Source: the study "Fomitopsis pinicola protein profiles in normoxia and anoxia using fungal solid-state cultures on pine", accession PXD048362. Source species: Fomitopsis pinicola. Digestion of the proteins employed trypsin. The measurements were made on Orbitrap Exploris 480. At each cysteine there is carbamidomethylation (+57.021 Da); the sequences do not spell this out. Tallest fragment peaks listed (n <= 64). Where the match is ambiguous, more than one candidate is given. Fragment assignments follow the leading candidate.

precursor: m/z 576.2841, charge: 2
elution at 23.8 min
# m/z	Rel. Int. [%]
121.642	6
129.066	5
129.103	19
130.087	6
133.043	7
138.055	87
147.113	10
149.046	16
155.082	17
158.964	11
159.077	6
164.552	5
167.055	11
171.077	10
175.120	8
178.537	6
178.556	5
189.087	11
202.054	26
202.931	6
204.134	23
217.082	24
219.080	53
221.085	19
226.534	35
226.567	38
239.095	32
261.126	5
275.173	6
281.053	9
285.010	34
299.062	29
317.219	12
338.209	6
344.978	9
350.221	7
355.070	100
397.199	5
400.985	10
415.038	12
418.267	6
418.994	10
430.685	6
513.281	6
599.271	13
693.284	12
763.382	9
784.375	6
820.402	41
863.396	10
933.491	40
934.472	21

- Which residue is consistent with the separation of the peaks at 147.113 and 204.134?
  The gap is 57.021, which matches glycine (G), residue mass 57.021.

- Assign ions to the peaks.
  129.103 (y1-H2O), 130.087 (y1-NH3), 147.113 (y1), 155.082 (b2-CH4SO), 204.134 (y2), 219.080 (b2), 317.219 (y3), 418.267 (y4), 763.382 (y7), 820.402 (y8), 933.491 (y9)

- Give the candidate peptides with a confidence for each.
  AM[+15.9949]LGSEETIGK
Confidence: confident, 99%

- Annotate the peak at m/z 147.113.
  At m/z 147.113 the ion is y1, which denotes the last residue (K), charge 1+.

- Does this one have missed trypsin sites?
  Missed cleavages: none.

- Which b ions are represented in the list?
  b2.